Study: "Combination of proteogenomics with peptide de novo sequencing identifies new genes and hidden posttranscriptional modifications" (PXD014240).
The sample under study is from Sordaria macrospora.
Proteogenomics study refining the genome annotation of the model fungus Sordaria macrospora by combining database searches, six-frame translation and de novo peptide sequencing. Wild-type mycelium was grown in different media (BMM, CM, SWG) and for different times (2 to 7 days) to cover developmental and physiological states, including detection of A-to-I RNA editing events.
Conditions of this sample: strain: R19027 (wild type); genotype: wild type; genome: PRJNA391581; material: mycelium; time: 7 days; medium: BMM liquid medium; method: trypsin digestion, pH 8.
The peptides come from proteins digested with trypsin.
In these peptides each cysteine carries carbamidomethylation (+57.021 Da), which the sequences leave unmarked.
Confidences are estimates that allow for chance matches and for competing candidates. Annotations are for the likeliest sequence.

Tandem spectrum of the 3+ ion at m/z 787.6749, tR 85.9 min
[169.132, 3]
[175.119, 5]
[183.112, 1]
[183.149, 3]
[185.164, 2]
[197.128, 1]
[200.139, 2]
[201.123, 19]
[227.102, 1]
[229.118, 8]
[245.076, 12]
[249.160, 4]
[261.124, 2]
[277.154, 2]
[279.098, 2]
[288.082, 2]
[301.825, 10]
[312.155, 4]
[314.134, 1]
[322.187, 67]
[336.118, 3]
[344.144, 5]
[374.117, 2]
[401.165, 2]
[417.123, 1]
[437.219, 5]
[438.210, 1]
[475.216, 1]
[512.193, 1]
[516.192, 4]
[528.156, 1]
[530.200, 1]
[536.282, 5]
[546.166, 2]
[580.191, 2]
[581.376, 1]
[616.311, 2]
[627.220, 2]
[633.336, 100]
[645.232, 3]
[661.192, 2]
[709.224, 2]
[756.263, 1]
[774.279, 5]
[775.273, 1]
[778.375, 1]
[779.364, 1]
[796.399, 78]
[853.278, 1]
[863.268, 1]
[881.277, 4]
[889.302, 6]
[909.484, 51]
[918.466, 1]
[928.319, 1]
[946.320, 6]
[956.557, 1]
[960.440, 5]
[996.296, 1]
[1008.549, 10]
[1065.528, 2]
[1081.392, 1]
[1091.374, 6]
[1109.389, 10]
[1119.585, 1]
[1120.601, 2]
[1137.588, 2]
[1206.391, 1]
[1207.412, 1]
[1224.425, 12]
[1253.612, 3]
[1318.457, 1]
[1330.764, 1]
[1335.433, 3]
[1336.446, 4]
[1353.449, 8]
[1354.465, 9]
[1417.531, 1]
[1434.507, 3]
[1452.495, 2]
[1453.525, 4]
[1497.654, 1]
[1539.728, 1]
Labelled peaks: 169.132 internal PV-CO; 175.119 y_1+; 197.128 internal PV; 201.123 a_2+; 229.118 b_2+; 245.076 internal DE; 249.160 internal IY-CO; 261.124 internal YP; 277.154 internal IY; 279.098 internal YD; 288.082 internal DGD; 312.155 internal PVD; 322.187 y_2+; 336.118 internal DGY; 344.144 b_3+; 374.117 internal DEE; 401.165 b_4+; 417.123 internal DGDE; 437.219 y_3+; 475.216 internal YPVD; 516.192 b_5+; 536.282 y_4+; 616.311 y_5-NH3+; 627.220 b_6-H2O+; 633.336 y_5+; 645.232 b_6+; 756.263 b_7-H2O+; 774.279 b_7+; 778.375 y_6-H2O+; 779.364 y_6-NH3+; 796.399 y_6+; 889.302 b_8+; 909.484 y_7+; 928.319 b_9-H2O+; 946.320 b_9+; 1008.549 y_8+; 1081.392 a_10+; 1091.374 b_10-H2O+; 1109.389 b_10+; 1119.585 y_9-H2O+; 1137.588 y_9+; 1206.391 b_11-H2O+; 1224.425 b_11+; 1335.433 b_12-H2O+; 1336.446 b_12-H2O+ M+1; 1353.449 b_12+; 1434.507 b_13-H2O+
ID: DLDGDEEDGYDEVIYPVDFR
Confidence: secure, 99%
Modified residues: none
Intensity explained: 85%
From protein: Peptidase C14 caspase domain-containing protein (SMACR_08290, A0A8S8ZJ58)
Residues: 223-242
Organism: Sordaria macrospora
Residues the ladder does not order: D1-L2